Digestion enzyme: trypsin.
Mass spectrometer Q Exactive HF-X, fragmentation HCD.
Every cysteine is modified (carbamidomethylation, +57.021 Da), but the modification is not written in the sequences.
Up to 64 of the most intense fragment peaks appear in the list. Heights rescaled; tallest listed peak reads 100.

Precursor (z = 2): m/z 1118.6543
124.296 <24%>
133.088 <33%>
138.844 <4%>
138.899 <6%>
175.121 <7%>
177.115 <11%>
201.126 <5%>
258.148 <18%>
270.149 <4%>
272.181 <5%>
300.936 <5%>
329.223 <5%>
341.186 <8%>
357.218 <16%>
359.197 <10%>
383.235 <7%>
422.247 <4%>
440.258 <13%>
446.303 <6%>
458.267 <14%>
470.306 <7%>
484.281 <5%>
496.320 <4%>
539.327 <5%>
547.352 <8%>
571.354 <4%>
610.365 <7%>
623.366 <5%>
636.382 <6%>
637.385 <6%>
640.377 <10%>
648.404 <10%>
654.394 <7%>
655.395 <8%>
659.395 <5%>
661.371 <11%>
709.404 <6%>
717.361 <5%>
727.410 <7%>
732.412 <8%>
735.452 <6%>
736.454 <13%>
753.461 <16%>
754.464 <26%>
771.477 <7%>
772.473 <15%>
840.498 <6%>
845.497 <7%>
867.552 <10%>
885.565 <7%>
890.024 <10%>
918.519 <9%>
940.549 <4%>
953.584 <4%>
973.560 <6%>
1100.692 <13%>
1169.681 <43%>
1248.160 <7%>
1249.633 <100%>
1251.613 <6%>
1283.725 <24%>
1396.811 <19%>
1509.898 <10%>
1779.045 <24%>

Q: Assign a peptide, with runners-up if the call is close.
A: TGVVTPTAILNPVQLAGTTVQR - confident, 99%

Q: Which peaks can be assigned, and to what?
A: 175.121 y1, 661.371 y6, 732.412 y7, 845.497 y8, 973.560 y9, 1169.681 y11, 1283.725 y12, 1396.811 y13, 1509.898 y14, 1779.045 y17, 890.024 y17++, 940.549 y18++, 258.148 b3, 357.218 b4, 458.267 b5, 727.410 b8, 840.498 b9, 953.584 b10, 440.258 b5-H2O, 709.404 b8-H2O, 329.223 a4, 270.149 internal-PTA, 359.197 internal-GTTV, 383.235 internal-PTAI, 496.320 internal-PTAIL, 610.365 internal-PTAILN

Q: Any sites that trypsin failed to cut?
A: None were missed.

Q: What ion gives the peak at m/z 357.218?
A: The peak at m/z 357.218 is assigned to b4, which represents the first 4 residues (TGVV), charge 1+.